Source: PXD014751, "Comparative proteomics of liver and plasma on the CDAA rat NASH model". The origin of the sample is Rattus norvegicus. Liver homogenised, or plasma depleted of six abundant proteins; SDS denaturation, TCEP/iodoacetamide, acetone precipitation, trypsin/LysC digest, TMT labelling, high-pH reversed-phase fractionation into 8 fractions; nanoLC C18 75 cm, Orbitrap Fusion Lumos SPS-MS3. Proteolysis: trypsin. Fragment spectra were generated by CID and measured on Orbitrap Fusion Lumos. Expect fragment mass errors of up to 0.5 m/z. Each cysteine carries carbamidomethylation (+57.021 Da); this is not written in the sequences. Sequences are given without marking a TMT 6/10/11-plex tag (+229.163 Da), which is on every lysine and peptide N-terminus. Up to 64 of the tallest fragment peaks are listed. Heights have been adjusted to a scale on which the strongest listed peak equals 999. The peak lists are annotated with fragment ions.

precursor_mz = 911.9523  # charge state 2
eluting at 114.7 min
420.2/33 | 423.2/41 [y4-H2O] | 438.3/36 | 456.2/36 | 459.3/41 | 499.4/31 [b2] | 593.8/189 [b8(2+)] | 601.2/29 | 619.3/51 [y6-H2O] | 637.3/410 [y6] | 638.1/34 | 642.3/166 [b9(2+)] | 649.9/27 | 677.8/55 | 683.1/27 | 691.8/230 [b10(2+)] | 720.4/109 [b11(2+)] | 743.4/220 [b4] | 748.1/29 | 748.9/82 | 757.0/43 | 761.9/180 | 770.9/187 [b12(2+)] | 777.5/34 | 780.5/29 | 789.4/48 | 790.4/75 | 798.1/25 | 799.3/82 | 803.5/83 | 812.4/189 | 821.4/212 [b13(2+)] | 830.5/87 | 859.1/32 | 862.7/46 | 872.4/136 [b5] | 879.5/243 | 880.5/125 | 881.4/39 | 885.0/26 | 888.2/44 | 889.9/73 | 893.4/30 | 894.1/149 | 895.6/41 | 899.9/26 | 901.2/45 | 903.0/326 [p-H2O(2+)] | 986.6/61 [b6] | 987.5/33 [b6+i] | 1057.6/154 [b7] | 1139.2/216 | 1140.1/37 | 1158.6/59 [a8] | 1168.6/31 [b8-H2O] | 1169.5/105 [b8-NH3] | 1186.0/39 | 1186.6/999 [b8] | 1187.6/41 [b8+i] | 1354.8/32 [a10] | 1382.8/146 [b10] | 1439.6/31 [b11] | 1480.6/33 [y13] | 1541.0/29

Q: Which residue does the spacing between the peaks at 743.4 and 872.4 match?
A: The difference is 129.0, which corresponds to glutamate (E), residue mass 129.0.

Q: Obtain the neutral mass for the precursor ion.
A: M = (m/z − 1.00728) × 2 = 1821.890 Da.

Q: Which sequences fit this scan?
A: LREDENAEPVGTTY - near certain, 99%

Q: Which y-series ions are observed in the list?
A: y6 and y13.

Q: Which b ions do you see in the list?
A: b2, b4, b5, b6, b7, b8, b9, b10, b11, b12 and b13.

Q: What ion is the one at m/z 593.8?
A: m/z 593.8 is assigned as b8(2+), that is, the first 8 residues (LREDENAE), charge 2+.

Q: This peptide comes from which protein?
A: Drebrin (Dbn1, Q07266), residues 150 to 163.